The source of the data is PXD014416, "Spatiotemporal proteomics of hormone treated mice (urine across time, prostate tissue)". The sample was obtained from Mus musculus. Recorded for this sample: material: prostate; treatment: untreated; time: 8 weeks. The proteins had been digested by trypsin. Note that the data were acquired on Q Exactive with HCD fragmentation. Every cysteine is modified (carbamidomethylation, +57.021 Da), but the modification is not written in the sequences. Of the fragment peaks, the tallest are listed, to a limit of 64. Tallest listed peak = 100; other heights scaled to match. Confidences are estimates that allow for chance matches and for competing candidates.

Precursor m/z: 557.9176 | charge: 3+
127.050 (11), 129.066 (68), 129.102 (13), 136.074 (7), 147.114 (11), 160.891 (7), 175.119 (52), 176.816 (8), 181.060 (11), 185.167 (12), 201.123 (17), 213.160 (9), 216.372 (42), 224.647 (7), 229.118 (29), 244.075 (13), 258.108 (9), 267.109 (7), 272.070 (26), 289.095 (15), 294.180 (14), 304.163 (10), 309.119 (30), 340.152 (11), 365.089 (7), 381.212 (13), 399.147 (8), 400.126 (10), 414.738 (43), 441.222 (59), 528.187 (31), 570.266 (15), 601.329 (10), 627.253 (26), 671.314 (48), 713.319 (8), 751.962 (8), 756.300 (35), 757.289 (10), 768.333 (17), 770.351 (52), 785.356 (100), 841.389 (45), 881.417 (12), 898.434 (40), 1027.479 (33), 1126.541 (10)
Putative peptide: QCQEVEINTEHER [99%]
Mods: only the fixed ones; Monoisotopic mass: 1670.7318 Da; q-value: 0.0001; Protein match: Prolactin-induced protein (Sva, E9PX96); Species: Mus musculus; Order not fixed by the main ion series: Q1-C2, Q3-E4
Assigned peaks: y1 at 175.12; y2 at 304.16; y3 at 441.22; y4 at 570.27; y5 at 671.31; y6 at 785.36; y7 at 898.43; y8 at 1027.48; y9 at 1126.54; b2 at 289.10; y6-NH3 at 768.33; y7-NH3 at 881.42; b2-NH3 at 272.07; b3-H2O at 399.15; b3-NH3 at 400.13; b4-H2O at 528.19; b5-H2O at 627.25; b6-H2O at 756.30; b6-NH3 at 757.29; EV-CO internal at 201.12; EV internal at 229.12; QE internal at 258.11; EH internal at 267.11